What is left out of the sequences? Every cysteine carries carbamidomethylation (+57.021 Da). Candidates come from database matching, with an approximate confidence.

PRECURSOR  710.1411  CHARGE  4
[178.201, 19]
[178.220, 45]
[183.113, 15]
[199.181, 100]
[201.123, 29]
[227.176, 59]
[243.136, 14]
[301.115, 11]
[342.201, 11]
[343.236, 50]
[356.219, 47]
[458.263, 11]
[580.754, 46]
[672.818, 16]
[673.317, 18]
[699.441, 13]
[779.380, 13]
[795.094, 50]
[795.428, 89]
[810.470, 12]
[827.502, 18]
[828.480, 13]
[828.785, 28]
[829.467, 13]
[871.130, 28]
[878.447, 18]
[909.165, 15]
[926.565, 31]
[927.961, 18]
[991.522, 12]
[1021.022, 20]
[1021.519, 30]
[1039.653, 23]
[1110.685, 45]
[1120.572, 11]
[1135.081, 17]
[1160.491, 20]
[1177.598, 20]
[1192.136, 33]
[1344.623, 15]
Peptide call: LLEVPEARTNFDNDIALVQLKDPVK
Posterior probability: 90%
PTMs: none | Molecular formula: C127H209N33O40 | Calculated mass: 2836.5335 Da | Cleavages seen: 10 of 24 | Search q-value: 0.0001
What each peak is: 199.181 (a2), 227.176 (b2), 243.136 (int LE), 342.201 (int LEV), 343.236 (y3), 356.219 (b3), 458.263 (y4), 699.441 (y6), 795.094 (y21^3), 795.428 (y21^3 iso1), 810.470 (y7-NH3), 827.502 (y7), 871.130 (y23^3), 926.565 (y8), 1039.653 (y9), 1110.685 (y10), 1192.136 (y21^2)

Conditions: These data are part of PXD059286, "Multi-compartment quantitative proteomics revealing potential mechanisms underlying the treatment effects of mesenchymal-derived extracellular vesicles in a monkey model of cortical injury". Species: Macaca mulatta. Sample details: material: depleted plasma; health: cortical injury of primary motor cortex; time: 14 days after injury (before second infusion). Protease for the digest: trypsin. Fragmentation by HCD; spectra measured on Orbitrap Fusion Lumos.